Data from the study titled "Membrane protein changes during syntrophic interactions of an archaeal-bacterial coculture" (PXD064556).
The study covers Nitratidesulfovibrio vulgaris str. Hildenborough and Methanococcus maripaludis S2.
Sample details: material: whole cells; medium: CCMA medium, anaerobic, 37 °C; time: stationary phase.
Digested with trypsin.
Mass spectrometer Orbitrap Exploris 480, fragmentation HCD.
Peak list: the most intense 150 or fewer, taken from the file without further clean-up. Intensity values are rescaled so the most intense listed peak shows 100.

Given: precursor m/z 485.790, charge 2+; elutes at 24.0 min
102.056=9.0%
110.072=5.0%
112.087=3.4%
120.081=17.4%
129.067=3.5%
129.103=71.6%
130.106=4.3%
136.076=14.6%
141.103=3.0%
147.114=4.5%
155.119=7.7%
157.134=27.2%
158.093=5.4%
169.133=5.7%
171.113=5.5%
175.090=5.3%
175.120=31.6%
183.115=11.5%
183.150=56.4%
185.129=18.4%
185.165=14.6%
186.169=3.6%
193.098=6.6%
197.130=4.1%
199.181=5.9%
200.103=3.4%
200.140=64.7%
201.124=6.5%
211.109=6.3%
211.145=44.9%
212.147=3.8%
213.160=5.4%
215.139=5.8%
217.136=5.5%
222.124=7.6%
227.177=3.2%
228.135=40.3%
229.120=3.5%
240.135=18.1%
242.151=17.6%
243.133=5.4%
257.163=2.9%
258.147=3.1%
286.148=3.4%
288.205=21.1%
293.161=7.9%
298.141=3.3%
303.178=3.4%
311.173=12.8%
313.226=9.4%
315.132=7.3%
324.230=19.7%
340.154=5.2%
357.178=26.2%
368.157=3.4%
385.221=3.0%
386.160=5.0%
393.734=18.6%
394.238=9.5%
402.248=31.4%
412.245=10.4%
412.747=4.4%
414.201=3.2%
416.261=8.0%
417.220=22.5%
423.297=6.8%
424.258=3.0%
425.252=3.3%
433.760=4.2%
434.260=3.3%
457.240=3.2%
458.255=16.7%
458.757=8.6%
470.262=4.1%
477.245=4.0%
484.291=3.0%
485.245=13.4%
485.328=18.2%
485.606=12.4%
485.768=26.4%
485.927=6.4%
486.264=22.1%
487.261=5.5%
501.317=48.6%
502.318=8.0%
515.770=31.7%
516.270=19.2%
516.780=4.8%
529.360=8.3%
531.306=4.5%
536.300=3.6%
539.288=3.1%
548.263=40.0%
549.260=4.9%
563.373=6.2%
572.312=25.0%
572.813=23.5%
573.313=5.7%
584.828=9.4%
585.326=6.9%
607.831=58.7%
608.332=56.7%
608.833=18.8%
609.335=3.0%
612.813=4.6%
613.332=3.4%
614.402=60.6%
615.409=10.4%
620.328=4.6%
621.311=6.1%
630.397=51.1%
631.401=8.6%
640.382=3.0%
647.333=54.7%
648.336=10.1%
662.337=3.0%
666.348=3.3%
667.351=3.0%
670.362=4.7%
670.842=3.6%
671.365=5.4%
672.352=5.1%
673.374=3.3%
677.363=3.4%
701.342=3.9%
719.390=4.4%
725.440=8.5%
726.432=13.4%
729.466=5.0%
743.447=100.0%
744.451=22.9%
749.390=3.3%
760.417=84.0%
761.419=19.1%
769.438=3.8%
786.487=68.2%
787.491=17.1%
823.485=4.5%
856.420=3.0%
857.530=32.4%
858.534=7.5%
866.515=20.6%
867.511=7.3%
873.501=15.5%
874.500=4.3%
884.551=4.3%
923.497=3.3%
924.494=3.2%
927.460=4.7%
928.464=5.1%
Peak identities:
ion	m/z
y1 +R	175.120
y4 +GAV	402.248
y5 +V	501.317
y6 +I	614.402
y7 +E	743.447
b2 +NL	228.135
b3 +E	357.178
b4 +I	470.262
y1-NH3	158.093
y2-NH3	257.163
y4-NH3	385.221
y7-H2O	725.440
b2-NH3	211.109
b3-NH3	340.154
a2	200.140
imm E	102.056
imm R-NH3	112.087
y5 13C	502.318
y6 13C	615.409
y7 13C	744.451
Shortlist: {"NLEIVGAVR": "high"}
Molecular formula: C42H75N13O13 | Theoretical neutral mass: 969.5607 Da | Explained intensity: 23% | Backbone bonds with an ion: 5 of 8 | Protein match: SAM (And some other nucleotide) binding motif (MMP1375, Q6LXH6) | Species: Methanococcus maripaludis | Order taken from the database: N1-L2, G6-V8
Another precursor seems to contribute: LAGVTLIQR [z=2] - b2 185.129, b3 242.151, y2 303.178, y3 416.261, y5 630.397, y6 729.466, y7 786.487, y8 857.530